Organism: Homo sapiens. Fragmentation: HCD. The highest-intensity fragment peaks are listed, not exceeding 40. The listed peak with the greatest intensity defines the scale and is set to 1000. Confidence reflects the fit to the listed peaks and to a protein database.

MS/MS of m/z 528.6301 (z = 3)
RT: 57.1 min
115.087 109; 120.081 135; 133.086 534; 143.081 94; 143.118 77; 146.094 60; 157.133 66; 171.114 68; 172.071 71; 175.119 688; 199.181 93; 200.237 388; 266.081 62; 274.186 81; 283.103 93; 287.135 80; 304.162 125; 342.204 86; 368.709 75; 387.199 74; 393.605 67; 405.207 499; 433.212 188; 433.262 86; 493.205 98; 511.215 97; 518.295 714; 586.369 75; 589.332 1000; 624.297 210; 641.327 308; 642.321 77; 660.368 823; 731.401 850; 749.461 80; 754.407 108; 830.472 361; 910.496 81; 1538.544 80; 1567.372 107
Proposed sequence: NGQLDIIVAAALTER
Reliability: 99%
Alternatives: none found
PTMs: none; Mass error: +0.4 ppm; Share of listed intensity explained: 73%; Protein's organism: Homo sapiens; Residues the ladder does not order: N1-G2, Q3-I6
Peak annotations: internal-AA-CO at 115.087 | internal-AA at 143.081 | internal-VA-CO at 143.118 | internal-VA at 171.114 | b2 at 172.071 | y1 at 175.119 | b3-NH3 at 283.103 | y2-NH3 at 287.135 | y2 at 304.162 | internal-LDI at 342.204 | y3-H2O at 387.199 | y3 at 405.207 | b5-NH3 at 511.215 | y4 at 518.295 | y5 at 589.332 | b6-NH3 at 624.297 | b6 at 641.327 | y6 at 660.368 | y7 at 731.401 | b7 at 754.407 | y8 at 830.472